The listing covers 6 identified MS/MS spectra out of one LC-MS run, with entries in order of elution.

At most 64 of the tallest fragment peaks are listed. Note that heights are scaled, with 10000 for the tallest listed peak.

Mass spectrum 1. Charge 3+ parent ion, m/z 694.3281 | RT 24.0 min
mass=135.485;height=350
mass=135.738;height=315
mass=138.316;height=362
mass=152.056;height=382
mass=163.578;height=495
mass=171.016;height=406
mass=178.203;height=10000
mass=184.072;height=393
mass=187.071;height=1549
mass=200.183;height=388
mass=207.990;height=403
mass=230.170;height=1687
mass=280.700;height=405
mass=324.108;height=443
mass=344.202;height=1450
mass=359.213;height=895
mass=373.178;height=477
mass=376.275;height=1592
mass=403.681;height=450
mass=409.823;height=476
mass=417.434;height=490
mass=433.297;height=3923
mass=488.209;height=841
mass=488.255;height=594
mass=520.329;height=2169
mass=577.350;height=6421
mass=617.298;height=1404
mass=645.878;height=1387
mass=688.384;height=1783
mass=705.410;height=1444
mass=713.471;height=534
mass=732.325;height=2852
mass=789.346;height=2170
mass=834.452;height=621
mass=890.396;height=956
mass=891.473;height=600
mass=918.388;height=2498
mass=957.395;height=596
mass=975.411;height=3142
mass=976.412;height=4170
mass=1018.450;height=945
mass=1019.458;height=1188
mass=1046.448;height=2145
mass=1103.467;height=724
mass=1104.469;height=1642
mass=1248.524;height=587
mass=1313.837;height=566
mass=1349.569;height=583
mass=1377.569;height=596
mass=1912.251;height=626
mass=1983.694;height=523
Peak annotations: 376.28 y1; 433.30 y2; 520.33 y3; 577.35 y4; 705.41 y5; 834.45 y6; 891.47 y7; 359.21 b1; 488.26 b2; 617.30 b3; 732.33 b4; 789.35 b5; 918.39 b6; 975.41 b7; 1046.45 b8; 1103.47 b9; 688.38 y5-NH3; 344.20 y5-H2O²⁺; 957.40 b7-H2O; 890.40 a6; 1018.45 a8; 187.07 int(GE); 230.17 cleaved tag; 1019.46 a8 13C
Possible identities:
1. [+229.1629]-EEEDGEGAGSGEQGSGK[+229.1629] (99%)
Theoretical neutral mass: 2079.9598 Da
Cleavages seen: 16 of 16
Protein match: Steroid hormone receptor ERR1 (Esrra, O08580)
Species: Mus musculus

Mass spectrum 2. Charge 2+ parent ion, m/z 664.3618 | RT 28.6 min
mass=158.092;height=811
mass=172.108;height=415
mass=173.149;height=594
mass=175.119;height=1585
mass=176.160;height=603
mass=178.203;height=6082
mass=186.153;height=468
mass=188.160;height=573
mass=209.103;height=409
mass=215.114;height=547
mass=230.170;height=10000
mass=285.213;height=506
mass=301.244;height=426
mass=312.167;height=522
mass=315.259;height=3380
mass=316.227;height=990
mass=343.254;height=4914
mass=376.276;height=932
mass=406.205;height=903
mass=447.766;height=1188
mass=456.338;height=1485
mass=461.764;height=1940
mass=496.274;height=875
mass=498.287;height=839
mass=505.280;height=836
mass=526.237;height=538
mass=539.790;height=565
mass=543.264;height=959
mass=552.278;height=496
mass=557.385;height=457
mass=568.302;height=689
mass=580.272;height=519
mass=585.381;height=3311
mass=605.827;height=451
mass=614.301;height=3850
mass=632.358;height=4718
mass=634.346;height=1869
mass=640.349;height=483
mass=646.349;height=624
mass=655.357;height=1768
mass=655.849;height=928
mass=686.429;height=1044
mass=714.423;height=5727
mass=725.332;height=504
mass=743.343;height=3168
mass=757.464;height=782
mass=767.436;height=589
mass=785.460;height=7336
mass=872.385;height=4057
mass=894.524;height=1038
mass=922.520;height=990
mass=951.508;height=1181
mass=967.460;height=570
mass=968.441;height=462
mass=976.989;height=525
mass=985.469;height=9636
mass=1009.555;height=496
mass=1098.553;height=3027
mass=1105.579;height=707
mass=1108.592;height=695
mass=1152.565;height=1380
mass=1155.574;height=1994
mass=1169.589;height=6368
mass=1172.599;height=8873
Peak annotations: 175.12 y1; 406.21 y4; 543.26 y5; 614.30 y6; 743.34 y7; 872.39 y8; 985.47 y9; 343.25 b1; 456.34 b2; 585.38 b3; 714.42 b4; 785.46 b5; 922.52 b6; 461.76 b6²⁺; 1009.56 b7; 505.28 b7²⁺; 158.09 y1-NH3; 215.11 y2-NH3; 526.24 y5-NH3; 725.33 y7-H2O; 967.46 y9-H2O; 968.44 y9-NH3; 496.27 b7-H2O²⁺; 539.79 b8-H2O²⁺; 568.30 b9-H2O²⁺; 315.26 a1; 557.39 a3; 686.43 a4; 757.46 a5; 894.52 a6; 655.36 p-H2O²⁺; 655.85 p-NH3²⁺; 209.10 int(AH); 230.17 cleaved tag
Possible identities:
1. [+229.1629]-IIEEAHSSGR (99%)
Theoretical neutral mass: 1326.7095 Da
Cleavages seen: 8 of 9
Protein match: Ethanolamine-phosphate phospho-lyase (Etnppl, Q8BWU8)
Species: Mus musculus

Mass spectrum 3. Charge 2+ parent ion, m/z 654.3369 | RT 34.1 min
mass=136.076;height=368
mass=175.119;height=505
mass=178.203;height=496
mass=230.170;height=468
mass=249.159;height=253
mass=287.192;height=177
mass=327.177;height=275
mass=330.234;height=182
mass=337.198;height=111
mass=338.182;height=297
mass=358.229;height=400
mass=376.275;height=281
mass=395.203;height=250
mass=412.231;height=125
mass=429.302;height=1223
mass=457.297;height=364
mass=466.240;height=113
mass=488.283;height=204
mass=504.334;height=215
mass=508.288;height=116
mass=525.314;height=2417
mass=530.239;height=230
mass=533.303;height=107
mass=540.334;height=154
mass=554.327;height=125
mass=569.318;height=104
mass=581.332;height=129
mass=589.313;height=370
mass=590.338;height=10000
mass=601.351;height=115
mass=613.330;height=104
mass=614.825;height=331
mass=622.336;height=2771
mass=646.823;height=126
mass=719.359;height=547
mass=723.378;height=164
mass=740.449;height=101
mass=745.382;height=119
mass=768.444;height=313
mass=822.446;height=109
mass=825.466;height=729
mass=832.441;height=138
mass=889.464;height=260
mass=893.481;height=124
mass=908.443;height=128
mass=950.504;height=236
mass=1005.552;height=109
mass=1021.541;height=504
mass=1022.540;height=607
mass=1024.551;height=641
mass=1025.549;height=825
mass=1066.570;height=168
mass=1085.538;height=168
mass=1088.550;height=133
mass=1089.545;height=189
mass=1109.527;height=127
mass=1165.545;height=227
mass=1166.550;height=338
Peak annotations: 175.12 y1; 589.31 y5; 287.19 b1; 358.23 b2; 457.30 b3; 719.36 b5; 832.44 b6; 889.46 b7; 412.23 y4-CH4SO; 525.31 y5-CH4SO; 540.33 b4-CH4SO; 768.44 b6-CH4SO; 825.47 b7-CH4SO; 330.23 a2; 429.30 a3; 622.34 p-CH4SO²⁺; 230.17 cleaved tag
Possible identities:
1. [+229.1629]-GAVM[+15.9949]DLGPM[+15.9949]R (90%)
Theoretical neutral mass: 1306.6576 Da
Cleavages seen: 7 of 9
Protein match: Pyridoxine-5'-phosphate oxidase (Pnpo, Q91XF0)
Species: Mus musculus

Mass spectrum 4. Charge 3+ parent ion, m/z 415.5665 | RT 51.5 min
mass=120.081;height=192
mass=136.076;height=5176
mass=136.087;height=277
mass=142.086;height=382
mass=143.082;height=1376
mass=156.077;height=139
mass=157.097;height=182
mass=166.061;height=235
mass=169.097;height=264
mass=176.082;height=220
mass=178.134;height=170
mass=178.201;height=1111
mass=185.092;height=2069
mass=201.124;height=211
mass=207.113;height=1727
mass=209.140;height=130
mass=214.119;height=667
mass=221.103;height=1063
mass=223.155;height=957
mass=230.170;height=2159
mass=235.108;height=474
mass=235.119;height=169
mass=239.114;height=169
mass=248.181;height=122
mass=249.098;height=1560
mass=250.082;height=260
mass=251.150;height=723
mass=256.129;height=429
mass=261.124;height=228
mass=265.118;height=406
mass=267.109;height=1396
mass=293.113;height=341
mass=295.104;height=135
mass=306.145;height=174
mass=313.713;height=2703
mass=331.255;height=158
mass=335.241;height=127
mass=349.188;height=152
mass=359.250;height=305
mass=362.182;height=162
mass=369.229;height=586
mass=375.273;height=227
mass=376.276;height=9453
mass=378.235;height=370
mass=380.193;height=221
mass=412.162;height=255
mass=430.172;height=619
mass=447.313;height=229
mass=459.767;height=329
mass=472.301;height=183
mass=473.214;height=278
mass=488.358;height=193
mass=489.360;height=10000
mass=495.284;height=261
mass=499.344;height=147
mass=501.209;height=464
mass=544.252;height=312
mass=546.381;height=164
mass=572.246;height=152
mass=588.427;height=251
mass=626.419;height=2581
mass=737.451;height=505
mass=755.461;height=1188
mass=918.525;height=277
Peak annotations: 376.28 y1; 489.36 y2; 626.42 y3; 313.71 y3²⁺; 755.46 y4; 378.24 y4²⁺; 918.53 y5; 459.77 y5²⁺; 495.28 y6²⁺; 185.09 b2; 256.13 b3; 359.25 y1-NH3; 737.45 y4-H2O; 369.23 y4-H2O²⁺; 157.10 a2; 143.08 int(AA); 207.11 int(AY-CO); 214.12 int(AAA); 223.16 int(HL-CO); 235.11 int(AY); 239.11 int(EH-CO); 249.10 int(EH-H2O); 251.15 int(HL); 265.12 int(YE-CO); 267.11 int(EH); 293.11 int(YE); 306.15 int(AAY); 362.18 int(EHL-H2O); 380.19 int(EHL); 412.16 int(YEH-H2O); 430.17 int(YEH); 501.21 int(AYEH); 136.08 imm(Y); 230.17 cleaved tag
Possible identities:
1. [+42.0106]-AAAAYEHLK[+229.1629] (99%)
Theoretical neutral mass: 1243.6764 Da
Cleavages seen: 7 of 8
Protein match: Phosphatidylinositol-3-phosphatase SAC1 (Sacm1l, Q9EP69)
Species: Mus musculus

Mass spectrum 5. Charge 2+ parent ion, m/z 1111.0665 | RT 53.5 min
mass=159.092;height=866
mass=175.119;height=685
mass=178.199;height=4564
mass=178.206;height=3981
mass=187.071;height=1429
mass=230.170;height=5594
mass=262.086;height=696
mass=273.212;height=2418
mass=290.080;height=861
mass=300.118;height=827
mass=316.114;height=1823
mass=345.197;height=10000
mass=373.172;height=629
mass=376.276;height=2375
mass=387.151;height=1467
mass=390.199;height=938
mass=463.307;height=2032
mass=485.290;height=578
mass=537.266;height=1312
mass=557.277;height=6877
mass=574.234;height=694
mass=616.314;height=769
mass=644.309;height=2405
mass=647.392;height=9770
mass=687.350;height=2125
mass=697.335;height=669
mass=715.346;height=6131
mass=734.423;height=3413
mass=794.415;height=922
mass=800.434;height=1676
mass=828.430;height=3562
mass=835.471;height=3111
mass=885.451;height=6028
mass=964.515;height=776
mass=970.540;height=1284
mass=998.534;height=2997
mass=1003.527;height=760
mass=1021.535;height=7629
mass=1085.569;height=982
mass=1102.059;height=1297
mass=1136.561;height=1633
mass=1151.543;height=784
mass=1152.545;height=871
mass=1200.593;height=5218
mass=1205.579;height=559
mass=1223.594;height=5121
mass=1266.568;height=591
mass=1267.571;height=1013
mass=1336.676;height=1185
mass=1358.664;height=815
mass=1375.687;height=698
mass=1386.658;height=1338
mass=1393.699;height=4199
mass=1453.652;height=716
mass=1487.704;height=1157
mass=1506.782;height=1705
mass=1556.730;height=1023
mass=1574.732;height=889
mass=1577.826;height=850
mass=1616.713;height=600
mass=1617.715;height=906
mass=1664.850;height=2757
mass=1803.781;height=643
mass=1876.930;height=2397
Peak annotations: 376.28 y1; 463.31 y2; 647.39 y4; 734.42 y5; 835.47 y6; 964.52 y7; 1021.54 y8; 1136.56 y9; 1223.59 y10; 1336.68 y11; 1393.70 y12; 1506.78 y13; 1577.83 y14; 1664.85 y15; 1876.93 y17; 345.20 b1; 557.28 b3; 644.31 b4; 715.35 b5; 828.43 b6; 885.45 b7; 998.53 b8; 1085.57 b9; 1200.59 b10; 1386.66 b12; 1487.70 b13; 1574.73 b14; 1003.53 y8-H2O; 1205.58 y10-H2O; 1375.69 y12-H2O; 697.34 b5-H2O; 1556.73 b14-H2O; 616.31 a4; 687.35 a5; 800.43 a6; 970.54 a8; 1358.66 a12; 1102.06 p-H2O²⁺; 187.07 int(GE); 300.12 int(PDS); 373.17 int(GISD); 230.17 cleaved tag
Possible identities:
1. [+229.1629]-DPDSALGISDGETSPSSK[+229.1629] (99%)
Theoretical neutral mass: 2220.1163 Da
Cleavages seen: 15 of 17
Protein match: Cordon-bleu protein-like 1 (Cobll1, Q3UMF0)
Species: Mus musculus

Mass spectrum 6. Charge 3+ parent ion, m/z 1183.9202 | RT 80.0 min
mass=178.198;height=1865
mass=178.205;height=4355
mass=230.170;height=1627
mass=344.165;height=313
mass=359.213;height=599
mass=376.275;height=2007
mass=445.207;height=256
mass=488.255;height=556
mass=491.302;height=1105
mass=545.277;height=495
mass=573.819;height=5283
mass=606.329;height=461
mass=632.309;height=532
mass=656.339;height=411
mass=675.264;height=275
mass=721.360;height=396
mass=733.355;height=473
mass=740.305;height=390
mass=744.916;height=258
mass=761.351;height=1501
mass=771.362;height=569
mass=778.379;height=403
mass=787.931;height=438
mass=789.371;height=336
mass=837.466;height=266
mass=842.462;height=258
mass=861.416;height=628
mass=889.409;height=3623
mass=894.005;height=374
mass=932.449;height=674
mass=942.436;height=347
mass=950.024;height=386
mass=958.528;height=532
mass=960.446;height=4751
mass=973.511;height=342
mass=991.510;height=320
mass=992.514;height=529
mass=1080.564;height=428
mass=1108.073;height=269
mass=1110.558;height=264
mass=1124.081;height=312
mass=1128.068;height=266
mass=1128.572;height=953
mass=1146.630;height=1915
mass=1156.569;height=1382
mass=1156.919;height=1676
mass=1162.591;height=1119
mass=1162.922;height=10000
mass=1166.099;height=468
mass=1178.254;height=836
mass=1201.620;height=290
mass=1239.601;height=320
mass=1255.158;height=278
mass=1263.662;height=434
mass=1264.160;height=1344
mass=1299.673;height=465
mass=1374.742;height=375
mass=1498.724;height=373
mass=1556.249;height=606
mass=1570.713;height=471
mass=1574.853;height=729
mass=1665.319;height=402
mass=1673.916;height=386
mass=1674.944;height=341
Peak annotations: 376.28 y1; 491.30 y2; 606.33 y3; 721.36 y4; 1146.63 y8; 573.82 y8²⁺; 1374.74 y10; 1574.85 y12; 787.93 y12²⁺; 1673.92 y13; 837.47 y13²⁺; 894.01 y14²⁺; 958.53 y15²⁺; 1080.56 y17²⁺; 1124.08 y18²⁺; 359.21 b1; 488.26 b2; 545.28 b3; 632.31 b4; 761.35 b5; 889.41 b6; 960.45 b7; 1156.57 b9; 973.51 y6-NH3; 950.02 y15-NH3²⁺; 942.44 b7-H2O; 1239.60 b10-CH4SO; 1570.71 b13-CH4SO; 733.36 a5; 861.42 a6; 932.45 a7; 1128.57 a9; 1162.59 p-CH4SO³⁺; 1178.25 p-NH3³⁺; 344.17 int(PVM[+15.9949]); 675.26 int(PVM[+15.9949]SED); 230.17 cleaved tag
Possible identities:
1. [+229.1629]-EEGSEQAPVM[+15.9949]SEDELVSIIDGVLRDDDK[+229.1629] (99%)
Theoretical neutral mass: 3548.7445 Da
Cleavages seen: 20 of 27
Protein match: Multiple coagulation factor deficiency protein 2 homolog (Mcfd2, Q8K5B2)
Species: Mus musculus

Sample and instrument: The sample under study is from Mus musculus. Recorded for this sample: run type: fraction series; material: liver; genotype: Hlcs floxed; time: 24 h fasted; tmt mix: eGFP-injected control and iCre-injected Hlcs liver knockout; fraction: 21. Cleaved with trypsin. Recorded with HCD fragmentation (instrument: Orbitrap Fusion Lumos).